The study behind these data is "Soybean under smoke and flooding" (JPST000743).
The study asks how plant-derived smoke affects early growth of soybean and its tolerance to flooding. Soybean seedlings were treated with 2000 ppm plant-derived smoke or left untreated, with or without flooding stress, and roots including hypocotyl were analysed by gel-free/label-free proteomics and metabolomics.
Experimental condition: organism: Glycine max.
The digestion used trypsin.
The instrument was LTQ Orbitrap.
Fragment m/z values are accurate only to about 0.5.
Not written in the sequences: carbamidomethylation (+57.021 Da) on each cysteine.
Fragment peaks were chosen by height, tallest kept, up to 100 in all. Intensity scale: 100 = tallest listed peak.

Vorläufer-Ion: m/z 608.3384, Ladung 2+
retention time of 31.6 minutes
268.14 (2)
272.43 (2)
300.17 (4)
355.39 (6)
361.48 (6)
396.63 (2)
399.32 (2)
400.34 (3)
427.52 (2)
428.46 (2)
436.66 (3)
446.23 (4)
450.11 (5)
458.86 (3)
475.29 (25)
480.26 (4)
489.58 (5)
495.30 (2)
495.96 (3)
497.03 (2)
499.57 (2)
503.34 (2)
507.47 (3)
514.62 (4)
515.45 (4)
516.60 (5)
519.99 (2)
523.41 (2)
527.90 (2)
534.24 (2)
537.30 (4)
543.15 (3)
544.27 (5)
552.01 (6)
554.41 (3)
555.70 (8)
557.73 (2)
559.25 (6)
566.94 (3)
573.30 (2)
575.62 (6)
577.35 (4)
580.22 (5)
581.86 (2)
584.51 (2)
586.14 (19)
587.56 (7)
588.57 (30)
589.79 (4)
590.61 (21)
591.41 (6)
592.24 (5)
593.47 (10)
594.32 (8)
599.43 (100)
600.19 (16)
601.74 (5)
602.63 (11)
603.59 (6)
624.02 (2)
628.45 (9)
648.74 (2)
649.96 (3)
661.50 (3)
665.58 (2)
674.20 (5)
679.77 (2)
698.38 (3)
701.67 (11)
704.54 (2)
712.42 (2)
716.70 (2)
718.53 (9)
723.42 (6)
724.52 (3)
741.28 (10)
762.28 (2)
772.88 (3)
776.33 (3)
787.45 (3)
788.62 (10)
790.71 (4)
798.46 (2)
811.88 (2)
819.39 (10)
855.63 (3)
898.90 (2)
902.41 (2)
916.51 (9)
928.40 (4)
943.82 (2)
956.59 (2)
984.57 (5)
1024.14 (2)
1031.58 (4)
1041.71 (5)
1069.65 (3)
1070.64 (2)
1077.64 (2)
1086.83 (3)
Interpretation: IGEQSLINSVR
ID confidence: 99%
Runners-up: none
Elemental formula: C51H90N16O18 | Monoisotopic mass: 1214.6619 Da | Bond coverage: 7 of 10
What each peak is:
361.48,y3
475.29,y4
588.57,y5
701.67,y6
788.62,y7
916.51,y8
300.17,b3
428.46,b4
628.45,b6
855.63,b8
1041.71,b10
400.34,a4
599.43,precursor-H2O²⁺